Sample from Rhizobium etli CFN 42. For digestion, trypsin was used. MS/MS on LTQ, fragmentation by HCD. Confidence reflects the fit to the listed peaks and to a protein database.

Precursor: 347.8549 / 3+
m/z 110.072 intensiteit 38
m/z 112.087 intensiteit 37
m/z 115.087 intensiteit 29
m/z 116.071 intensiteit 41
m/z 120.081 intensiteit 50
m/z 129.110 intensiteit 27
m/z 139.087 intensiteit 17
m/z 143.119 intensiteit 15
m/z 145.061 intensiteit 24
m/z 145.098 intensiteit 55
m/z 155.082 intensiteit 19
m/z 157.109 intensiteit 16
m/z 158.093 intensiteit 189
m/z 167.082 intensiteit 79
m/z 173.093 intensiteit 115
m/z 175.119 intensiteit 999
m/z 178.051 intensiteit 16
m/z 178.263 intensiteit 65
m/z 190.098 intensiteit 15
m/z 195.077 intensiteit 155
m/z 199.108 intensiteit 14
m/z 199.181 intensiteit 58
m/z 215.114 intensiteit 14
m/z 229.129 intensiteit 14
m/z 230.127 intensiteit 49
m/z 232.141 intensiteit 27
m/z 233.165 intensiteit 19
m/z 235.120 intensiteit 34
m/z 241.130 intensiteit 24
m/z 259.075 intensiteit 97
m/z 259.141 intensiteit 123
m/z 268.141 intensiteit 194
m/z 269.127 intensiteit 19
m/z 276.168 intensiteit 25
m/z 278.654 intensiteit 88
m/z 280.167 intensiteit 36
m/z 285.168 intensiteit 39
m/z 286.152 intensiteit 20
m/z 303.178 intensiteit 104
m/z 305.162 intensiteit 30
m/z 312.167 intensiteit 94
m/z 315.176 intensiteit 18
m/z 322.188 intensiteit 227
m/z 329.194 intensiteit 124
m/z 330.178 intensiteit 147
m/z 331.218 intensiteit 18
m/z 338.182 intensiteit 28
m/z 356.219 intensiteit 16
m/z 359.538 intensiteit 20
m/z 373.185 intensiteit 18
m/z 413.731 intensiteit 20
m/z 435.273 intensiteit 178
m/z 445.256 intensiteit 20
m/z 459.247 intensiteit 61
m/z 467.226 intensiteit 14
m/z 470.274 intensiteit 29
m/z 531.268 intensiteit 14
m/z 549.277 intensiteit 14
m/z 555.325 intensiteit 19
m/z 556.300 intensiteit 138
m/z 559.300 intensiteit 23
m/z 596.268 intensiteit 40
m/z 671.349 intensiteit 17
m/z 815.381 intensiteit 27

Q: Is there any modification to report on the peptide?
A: No.

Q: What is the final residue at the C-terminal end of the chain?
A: Arginine, symbol R.

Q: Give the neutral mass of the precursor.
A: Taking the proton mass 1.00728 off the m/z and then multiplying by 3 gives 1040.543 Da.

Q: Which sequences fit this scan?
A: IISGDPHFR
Confidence in the match: near certain

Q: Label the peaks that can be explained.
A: imm. H = 110.072, imm. R-NH3 = 112.087, imm. F = 120.081, int. SG = 145.061, y1-H2O = 157.109, y1-NH3 = 158.093, y1 = 175.119, a2 = 199.181, y3^2 = 230.127, int. PH = 235.120, y4^2 = 278.654, y2-NH3 = 305.162, y2 = 322.188, y3 = 459.247, y4 = 556.300, y7 = 815.381

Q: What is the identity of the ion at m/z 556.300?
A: m/z: 556.300 | Ion: y4 | Description: the last 4 residues (PHFR), charge 1+

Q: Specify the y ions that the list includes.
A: y1, y2, y3, y4 and y7.